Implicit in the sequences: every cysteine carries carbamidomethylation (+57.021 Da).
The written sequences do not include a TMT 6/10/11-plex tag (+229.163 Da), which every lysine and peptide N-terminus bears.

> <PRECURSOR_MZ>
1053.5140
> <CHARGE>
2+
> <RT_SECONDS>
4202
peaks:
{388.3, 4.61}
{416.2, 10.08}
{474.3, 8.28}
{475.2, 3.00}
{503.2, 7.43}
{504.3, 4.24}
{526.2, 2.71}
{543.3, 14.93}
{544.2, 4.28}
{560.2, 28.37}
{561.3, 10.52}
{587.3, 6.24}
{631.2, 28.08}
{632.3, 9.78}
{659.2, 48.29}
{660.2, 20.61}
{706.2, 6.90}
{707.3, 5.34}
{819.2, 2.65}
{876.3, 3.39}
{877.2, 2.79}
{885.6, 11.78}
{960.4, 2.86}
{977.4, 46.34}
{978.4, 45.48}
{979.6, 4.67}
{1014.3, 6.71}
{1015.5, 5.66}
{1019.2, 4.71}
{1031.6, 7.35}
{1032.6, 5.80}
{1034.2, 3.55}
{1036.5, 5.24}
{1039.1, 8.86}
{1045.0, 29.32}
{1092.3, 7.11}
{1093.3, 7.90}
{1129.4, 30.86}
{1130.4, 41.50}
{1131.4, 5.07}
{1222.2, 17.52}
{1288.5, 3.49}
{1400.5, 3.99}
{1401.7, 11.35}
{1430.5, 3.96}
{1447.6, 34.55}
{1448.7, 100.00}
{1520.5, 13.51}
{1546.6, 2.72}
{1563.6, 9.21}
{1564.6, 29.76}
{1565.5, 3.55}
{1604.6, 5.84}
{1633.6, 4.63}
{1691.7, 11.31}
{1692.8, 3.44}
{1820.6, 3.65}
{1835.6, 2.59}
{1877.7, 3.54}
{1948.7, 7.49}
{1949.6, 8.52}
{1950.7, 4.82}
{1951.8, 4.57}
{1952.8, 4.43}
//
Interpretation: GESGVPEEDTGLYPSSPR
Match confidence: confident
Calculated monoisotopic mass: 2105.0116 Da; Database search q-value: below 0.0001; Source protein: LysM and putative peptidoglycan-binding domain-containing protein 1 (Lysmd1, Q9D0E3); Species: Mus musculus; Observed mass: 2105.013 Da; Stretches of unproven order: G1-E2, P6-E7, P14-R18
Explained peaks:
b5 659.2
y9 977.4
y13 1447.6
b9 1129.4
b4 560.2
a5 631.2
b5 M+1 660.2
y5 543.3
b7 885.6
b4 M+1 561.3
b2 416.2
b13 1563.6
b3 503.2
y6 706.2
b8 1014.3
a2 388.3
y5 M+1 544.2
b12 1400.5
y13-NH3 1430.5
y8 876.3
y9-NH3 960.4
y14 1546.6
y5-NH3 526.2
y7 819.2

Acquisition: The material is from Mus musculus. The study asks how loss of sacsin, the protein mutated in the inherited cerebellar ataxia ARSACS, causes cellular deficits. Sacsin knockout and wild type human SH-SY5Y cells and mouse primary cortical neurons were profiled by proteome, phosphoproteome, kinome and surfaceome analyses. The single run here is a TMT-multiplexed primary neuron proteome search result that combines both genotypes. Digestion: trypsin. The data were collected using CID fragmentation. Low-resolution MS/MS; allow 0.5 m/z on fragment masses.